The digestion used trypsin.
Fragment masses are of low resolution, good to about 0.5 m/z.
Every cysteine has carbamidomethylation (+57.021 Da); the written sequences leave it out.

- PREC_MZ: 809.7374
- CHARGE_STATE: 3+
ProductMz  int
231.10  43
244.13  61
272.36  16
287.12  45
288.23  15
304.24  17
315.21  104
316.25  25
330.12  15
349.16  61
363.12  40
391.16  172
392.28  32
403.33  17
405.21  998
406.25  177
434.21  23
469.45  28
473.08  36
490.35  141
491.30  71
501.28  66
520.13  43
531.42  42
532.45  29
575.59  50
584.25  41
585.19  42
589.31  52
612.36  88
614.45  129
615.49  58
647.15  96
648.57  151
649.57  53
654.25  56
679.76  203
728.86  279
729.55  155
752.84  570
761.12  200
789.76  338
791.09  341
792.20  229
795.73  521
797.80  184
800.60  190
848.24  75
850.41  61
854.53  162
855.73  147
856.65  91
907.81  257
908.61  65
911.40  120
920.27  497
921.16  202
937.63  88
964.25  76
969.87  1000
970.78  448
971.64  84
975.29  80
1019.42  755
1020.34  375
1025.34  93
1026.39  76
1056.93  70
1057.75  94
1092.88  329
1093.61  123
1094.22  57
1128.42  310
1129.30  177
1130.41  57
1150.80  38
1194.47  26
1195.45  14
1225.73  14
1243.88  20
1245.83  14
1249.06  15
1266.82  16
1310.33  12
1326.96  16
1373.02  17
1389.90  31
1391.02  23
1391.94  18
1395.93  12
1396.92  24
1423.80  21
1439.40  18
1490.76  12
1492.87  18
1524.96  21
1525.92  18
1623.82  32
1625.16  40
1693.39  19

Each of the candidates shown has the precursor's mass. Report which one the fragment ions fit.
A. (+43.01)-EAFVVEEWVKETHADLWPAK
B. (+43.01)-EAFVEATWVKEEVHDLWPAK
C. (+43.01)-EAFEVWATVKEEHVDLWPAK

A.

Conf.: 85%
Interpreted peaks:
- 315.21: y(3)
- 501.28: y(4)
- 614.45: y(5)
- 729.55: y(6)
- 800.60: y(7)
- 937.63: y(8)
- 469.45: y(8)++
- 520.13: y(9)++
- 648.57: y(11)++
- 791.09: y(13)++
- 920.27: y(15)++
- 969.87: y(16)++
- 647.15: y(16)+++
- 1019.42: y(17)++
- 679.76: y(17)+++
- 1092.88: y(18)++
- 728.86: y(18)+++
- 1128.42: y(19)++
- 752.84: y(19)+++
- 244.13: b(2)
- 391.16: b(3)
- 490.35: b(4)
- 589.31: b(5)
- 1389.90: b(11)
- 1490.76: b(12)
- 907.81: b(15)++
- 964.25: b(16)++
- 761.12: b(19)+++
- 575.59: y(10)-H2O++
- 911.40: y(15)-H2O++ or y(15)-NH3++
- 392.28: b(3) isotope
- 615.49: y(5) isotope
- 1391.02: b(11) isotope